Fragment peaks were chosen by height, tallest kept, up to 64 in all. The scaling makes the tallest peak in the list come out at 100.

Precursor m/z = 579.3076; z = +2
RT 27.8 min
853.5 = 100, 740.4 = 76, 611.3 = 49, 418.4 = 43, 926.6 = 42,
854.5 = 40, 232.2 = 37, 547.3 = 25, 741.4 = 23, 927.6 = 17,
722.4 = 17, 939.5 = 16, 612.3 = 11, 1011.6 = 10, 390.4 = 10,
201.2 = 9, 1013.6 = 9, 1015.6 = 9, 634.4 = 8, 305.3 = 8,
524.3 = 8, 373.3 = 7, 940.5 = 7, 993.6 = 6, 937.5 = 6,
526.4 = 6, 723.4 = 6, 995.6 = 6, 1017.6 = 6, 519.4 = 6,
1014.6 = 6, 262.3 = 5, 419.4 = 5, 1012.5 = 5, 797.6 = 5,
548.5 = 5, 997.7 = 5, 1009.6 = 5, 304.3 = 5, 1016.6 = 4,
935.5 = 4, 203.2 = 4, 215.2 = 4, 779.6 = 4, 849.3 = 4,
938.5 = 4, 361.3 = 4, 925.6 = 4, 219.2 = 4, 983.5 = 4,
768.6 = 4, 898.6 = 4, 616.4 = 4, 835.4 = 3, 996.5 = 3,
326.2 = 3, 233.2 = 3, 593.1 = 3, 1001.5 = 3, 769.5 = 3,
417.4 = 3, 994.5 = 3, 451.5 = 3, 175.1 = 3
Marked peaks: 175.1 [y1]; 215.2 [y2-NH3]; 232.2 [y2]; 361.3 [y3]; 390.4 [a1]; 418.4 [b1]; 419.4 [b1 M+1]; 519.4 [a2]; 524.3 [y4]; 547.3 [b2]; 548.5 [b2 M+1]; 611.3 [y5]; 612.3 [y5 M+1]; 616.4 [b3-H2O]; 634.4 [b3]; 722.4 [y6-H2O]; 740.4 [y6]; 741.4 [y6 M+1]; 779.6 [b4-H2O]; 797.6 [b4]; 926.6 [b5]; 927.6 [b5 M+1]; 983.5 [b6]
Possible sequences:
1. [iTRAQ8plex]-IESYEGR: 99%
Elemental formula: C43[13C]7H80N13[15N]O17
Mass error: -2.1 ppm
Share of listed intensity explained: 54%
Backbone bonds with an ion: 6 of 6

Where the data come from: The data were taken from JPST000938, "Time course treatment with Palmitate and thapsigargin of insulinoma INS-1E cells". Biological source: Rattus rattus. Protein digestion was performed with trypsin. Spectra were recorded on LTQ Orbitrap Velos using CID fragmentation. Low-resolution MS/MS; allow 0.5 m/z on fragment masses.